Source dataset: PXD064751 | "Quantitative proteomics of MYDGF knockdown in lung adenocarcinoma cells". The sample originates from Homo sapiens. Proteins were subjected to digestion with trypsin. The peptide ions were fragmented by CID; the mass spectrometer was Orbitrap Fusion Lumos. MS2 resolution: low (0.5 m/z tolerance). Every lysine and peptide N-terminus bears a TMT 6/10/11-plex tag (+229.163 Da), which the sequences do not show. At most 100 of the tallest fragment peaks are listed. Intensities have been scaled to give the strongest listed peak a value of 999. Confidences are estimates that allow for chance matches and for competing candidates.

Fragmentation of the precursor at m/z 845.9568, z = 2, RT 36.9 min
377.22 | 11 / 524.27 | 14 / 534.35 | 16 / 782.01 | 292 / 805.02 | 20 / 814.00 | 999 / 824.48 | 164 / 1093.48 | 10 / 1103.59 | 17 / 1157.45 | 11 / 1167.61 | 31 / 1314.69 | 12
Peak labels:
y3 +GTK: 534.35
y8: 1167.61
y9 +F: 1314.69
b1 +M[+15.9949]: 377.22
b2 +F: 524.27
b7: 1157.45
Best hit: M[+15.9949]FPFIM[+15.9949]EGTK, 90%
PTMs: oxidation on M1 and oxidation on M6 | Molecular formula: C72[13C]8H125N13[15N]2O20S2 | Monoisotopic mass: 1689.8876 Da | Explained intensity: 6% | Bonds covered: 3 of 9 | Species: Homo sapiens | Observed mass: 1689.899 Da